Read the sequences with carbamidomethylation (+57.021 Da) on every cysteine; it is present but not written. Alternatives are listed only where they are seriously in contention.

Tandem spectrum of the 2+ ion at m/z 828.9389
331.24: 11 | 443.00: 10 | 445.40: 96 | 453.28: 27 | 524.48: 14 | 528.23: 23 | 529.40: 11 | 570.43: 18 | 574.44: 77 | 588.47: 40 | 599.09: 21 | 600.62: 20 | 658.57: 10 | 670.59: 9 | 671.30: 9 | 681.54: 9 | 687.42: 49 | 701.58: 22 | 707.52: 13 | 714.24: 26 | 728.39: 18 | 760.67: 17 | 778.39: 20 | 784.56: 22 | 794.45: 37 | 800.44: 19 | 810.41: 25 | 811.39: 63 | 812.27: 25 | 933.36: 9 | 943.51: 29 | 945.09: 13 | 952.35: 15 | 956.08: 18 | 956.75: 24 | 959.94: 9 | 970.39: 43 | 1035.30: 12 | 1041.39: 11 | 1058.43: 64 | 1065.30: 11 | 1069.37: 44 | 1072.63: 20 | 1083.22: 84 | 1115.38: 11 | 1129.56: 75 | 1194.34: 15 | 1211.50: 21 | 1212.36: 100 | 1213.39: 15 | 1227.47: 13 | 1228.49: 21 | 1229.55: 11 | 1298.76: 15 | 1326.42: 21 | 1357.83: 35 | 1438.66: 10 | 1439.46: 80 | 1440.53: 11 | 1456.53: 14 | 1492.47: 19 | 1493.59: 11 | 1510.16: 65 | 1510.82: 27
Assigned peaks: 331.24 (y3) | 445.40 (y4) | 528.23 (b5) | 529.40 (b5 isotope) | 574.44 (y5) | 599.09 (b6) | 687.42 (y6) | 714.24 (b7) | 800.44 (y7) | 943.51 (y8) | 952.35 (b9-H2O) | 970.39 (b9) | 1058.43 (y9) | 1129.56 (y10) | 1212.36 (b11) | 1213.39 (b11 isotope) | 1228.49 (y11) | 1229.55 (y11 isotope) | 1326.42 (b12) | 1357.83 (y12) | 1438.66 (y13-H2O) | 1439.46 (b13) | 1440.53 (b13 isotope) | 1456.53 (y13) | 1510.82 (b14)
Rank 1: AEVEVADE[Methyl]LLENLAK, 0.85
Chemical formula: C72H121N17O27
Precursor mass error: +0.9 ppm
Intensity explained: 51%
Cleavages seen: 13 of 14
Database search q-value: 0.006
Protein match: Golgi to ER traffic protein 4 homolog (GET4, Q7L5D6)
Precursor neutral mass: 1655.863 Da

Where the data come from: Sample source (organism): Homo sapiens. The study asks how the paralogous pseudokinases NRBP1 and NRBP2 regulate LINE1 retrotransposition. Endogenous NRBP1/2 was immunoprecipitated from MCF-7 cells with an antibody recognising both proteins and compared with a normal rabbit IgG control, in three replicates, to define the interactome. The digest was prepared with trypsin. Fragment masses are of low resolution, good to about 0.5 m/z.